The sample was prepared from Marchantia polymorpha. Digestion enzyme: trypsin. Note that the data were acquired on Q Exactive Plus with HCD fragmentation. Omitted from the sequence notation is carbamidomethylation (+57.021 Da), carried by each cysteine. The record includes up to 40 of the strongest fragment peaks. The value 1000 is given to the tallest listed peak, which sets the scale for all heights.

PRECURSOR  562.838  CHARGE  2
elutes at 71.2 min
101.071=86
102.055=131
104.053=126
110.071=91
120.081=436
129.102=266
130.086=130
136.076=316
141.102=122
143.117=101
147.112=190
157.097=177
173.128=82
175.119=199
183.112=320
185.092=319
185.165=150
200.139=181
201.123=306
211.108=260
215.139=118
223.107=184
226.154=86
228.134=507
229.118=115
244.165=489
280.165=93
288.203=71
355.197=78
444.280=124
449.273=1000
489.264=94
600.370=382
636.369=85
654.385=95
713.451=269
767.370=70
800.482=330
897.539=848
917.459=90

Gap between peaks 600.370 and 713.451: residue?
Spacing 113.081 -> leucine or isoleucine (L/I), residue mass 113.084.

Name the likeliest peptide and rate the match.
  INPSIGVSLPK [secure, 99%]

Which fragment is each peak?
147.112 (y1 +K), 244.165 (y2 +P), 444.280 (y4 +SL), 600.370 (y6 +GV), 713.451 (y7 +I), 800.482 (y8 +S), 897.539 (y9 +P), 449.273 (y9++), 228.134 (b2 +IN), 129.102 (y1-H2O), 130.086 (y1-NH3), 226.154 (y2-H2O), 211.108 (b2-NH3), 200.139 (a2), 157.097 (internal GV), 173.128 (internal SI-CO), 183.112 (internal SI-H2O), 185.092 (internal PS), 201.123 (internal SI), 355.197 (internal PSIG)

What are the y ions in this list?
y1, y2, y4, y6, y7, y8 and y9.